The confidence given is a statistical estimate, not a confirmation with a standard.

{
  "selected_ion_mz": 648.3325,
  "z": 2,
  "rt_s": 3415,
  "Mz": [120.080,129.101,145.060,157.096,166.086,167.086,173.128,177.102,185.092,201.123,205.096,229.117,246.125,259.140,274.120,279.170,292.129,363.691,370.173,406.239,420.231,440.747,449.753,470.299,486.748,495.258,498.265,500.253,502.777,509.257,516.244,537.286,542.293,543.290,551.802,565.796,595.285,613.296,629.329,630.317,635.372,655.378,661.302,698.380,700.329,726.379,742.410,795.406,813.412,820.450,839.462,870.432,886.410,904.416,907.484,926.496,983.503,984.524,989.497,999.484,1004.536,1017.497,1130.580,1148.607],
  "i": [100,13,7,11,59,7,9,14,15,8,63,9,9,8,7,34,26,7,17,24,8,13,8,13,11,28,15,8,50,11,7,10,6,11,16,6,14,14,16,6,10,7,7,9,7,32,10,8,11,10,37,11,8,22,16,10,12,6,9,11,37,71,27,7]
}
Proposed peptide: FGSPSGQKDLLF, probability 99%
Chemical formula: C60H90N14O18
Error: -4.1 ppm
Matched intensity: 66%
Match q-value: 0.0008
Taxon: Homo sapiens
Measured neutral mass: 1294.650 Da
Residues whose order the peaks leave open: G6-Q7, K8-D9
Identified fragments: {"120.08": "immonium F", "145.06": "GS internal", "157.10": "SP-CO internal", "166.09": "y1", "177.10": "a2", "185.09": "SP internal", "201.12": "DL-CO internal", "205.10": "b2", "229.12": "DL internal", "274.12": "b3-H2O", "279.17": "y2", "292.13": "b3", "370.17": "PSGQ internal", "470.30": "KDLL internal", "498.27": "PSGQK internal", "500.25": "b10-H2O 2+", "502.78": "y9 2+", "509.26": "b10 2+", "537.29": "y10-H2O 2+", "565.80": "b11 2+", "613.30": "PSGQKD internal", "635.37": "y5", "661.30": "b7", "820.45": "y7", "886.41": "b9-H2O", "904.42": "b9", "907.48": "y8", "989.50": "a10", "999.48": "b10-H2O", "1004.54": "y9", "1017.50": "b10", "1130.58": "b11", "1148.61": "y11"}

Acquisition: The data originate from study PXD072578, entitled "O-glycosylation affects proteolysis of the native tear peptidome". The analysed material came from Homo sapiens. Recorded for this sample: material: tear fluid; extract: endogenous peptides (10 kDa filtrate). There was no protease digestion in this experiment. The instrument in this experiment was Orbitrap Eclipse; ions were fragmented by HCD.